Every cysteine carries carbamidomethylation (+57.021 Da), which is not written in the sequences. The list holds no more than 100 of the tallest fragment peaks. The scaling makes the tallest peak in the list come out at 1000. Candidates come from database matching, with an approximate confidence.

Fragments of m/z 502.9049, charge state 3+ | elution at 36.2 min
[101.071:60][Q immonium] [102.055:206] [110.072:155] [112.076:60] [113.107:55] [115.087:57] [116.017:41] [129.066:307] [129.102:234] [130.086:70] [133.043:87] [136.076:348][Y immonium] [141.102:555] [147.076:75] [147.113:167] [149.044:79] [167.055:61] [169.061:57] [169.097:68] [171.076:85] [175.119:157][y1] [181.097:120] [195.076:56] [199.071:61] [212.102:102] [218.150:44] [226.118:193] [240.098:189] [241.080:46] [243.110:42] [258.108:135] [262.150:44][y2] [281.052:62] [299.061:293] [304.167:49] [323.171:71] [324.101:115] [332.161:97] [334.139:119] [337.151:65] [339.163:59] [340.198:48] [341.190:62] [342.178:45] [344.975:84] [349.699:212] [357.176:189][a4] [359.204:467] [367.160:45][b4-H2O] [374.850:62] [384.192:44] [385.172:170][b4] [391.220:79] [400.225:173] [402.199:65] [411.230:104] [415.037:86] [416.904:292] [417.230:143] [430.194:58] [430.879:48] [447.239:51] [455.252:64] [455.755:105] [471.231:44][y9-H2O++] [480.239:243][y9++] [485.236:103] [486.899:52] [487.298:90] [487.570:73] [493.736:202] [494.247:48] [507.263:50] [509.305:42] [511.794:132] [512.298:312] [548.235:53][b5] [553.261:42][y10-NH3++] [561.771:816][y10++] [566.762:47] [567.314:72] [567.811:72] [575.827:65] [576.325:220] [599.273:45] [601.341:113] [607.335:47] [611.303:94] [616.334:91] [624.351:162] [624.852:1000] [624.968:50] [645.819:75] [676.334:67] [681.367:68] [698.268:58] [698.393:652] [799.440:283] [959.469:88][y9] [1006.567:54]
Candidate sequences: {"TAPDYGQGMNPISR": "low", "TAPDYGQGMNIPSR": "very low"}
The order of two neighbouring residues is in doubt.
Measured neutral mass: 1505.693 Da

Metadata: In terms of species, the sample is from Mus musculus. Conditions of this sample: genotype: wild type; material: heart; extract: integral membrane fraction (carbonate-extracted); time: adult. Proteins were cut into peptides with trypsin.